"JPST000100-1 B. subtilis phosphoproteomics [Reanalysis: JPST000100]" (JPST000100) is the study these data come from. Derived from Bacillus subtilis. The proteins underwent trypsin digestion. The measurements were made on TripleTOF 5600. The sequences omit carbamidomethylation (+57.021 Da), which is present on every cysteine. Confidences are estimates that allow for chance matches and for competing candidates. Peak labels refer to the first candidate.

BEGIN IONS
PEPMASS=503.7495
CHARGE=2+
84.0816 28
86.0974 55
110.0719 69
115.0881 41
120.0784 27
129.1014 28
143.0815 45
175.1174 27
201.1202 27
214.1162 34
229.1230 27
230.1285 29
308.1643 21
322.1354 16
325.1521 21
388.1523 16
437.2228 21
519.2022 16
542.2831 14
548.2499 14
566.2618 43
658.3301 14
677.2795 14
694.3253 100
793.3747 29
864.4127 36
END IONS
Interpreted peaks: {"175.12": "y1", "437.22": "y3", "566.26": "y4", "694.33": "y5", "793.37": "y6", "864.41": "y7", "143.08": "b2", "214.12": "b3", "548.25": "y4-H2O", "677.28": "y5-NH3", "115.09": "a2", "120.08": "imm. F"}
First choice: AAAVQEFDR (99%)
PTMs: none
Calculated monoisotopic mass: 1005.4880 Da
Precursor mass error: -3.5 ppm
Matched intensity: 53%
Bond coverage: 6 of 8
Taxon: Bacillus subtilis
Termini: one end was not made by the enzyme
Residues the ladder does not order: F7-D8